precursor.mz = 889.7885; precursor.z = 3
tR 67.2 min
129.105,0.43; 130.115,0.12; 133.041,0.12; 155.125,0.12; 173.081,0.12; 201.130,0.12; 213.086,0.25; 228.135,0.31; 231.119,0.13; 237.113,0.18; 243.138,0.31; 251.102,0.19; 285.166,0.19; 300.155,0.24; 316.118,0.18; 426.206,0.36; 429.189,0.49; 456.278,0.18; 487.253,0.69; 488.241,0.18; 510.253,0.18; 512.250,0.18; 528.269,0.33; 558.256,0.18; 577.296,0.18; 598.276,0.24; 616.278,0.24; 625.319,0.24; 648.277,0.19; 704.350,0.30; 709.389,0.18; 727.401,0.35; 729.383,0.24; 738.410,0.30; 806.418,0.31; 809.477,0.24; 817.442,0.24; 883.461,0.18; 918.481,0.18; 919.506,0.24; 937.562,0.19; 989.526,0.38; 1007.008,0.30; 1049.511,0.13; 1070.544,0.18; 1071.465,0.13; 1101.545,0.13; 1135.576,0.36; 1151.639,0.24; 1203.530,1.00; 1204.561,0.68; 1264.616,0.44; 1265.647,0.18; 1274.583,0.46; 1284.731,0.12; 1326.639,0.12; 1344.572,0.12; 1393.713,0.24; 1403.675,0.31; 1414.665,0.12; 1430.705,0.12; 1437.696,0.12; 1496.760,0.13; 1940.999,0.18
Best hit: ADIEVKAPNVDIKAPDFDIEGPEGK (confidence 90%)
Elemental formula: C118H187N29O41
Monoisotopic mass: 2666.3439 Da
Error: -0.1 ppm
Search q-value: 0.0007
Measured neutral mass: 2666.344 Da
Annotated peaks:
487.253  y_5+
729.383  y_7+ +IE
1203.530  y_11+
1274.583  y_12+ +A
1070.544  y_20++
300.155  b_3+ +ADI
528.269  b_5+ +EV
727.401  b_7+ +KA
598.276  y_6-H2O+
510.253  b_5-H2O+
709.389  b_7-H2O+
1135.576  b_11-NH3+

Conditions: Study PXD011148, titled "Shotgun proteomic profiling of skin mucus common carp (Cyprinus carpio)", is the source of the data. The sample comes from Cyprinus carpio. The sample: material: skin mucus; treatment: Ichthyophthirius multifiliis exposure by cohabitation; time: 1 day post-exposure; group: exposed 1 day. The digest was prepared with trypsin. Recorded on TripleTOF 5600.